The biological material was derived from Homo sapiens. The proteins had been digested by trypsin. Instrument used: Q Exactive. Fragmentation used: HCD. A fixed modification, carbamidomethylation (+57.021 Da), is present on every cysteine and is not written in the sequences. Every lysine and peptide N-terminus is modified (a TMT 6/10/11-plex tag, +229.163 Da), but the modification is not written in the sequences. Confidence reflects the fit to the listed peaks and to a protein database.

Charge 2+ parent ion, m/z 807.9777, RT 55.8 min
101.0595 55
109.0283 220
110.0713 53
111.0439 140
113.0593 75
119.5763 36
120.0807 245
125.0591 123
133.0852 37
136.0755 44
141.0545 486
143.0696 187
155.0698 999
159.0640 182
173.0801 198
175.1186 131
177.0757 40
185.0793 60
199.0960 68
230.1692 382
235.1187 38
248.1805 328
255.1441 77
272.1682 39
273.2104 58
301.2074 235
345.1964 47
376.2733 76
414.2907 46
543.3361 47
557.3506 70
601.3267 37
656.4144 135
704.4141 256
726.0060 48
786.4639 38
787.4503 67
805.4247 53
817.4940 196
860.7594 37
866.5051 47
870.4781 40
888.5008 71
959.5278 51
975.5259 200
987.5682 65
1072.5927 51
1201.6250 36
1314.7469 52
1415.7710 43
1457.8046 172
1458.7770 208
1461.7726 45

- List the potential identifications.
  ALELMTVLVGSPR, probability 0.99

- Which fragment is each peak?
  175.1186 [y1], 230.1692 [cleaved tag], 255.1441 [y2-NH3], 272.1682 [y2], 273.2104 [a1], 301.2074 [b1], 414.2907 [b2], 543.3361 [b3], 601.3267 [y11 2+], 656.4144 [b4], 787.4503 [b5], 870.4781 [b6-H2O], 888.5008 [b6], 959.5278 [y9], 987.5682 [b7], 1072.5927 [y10], 1314.7469 [y12]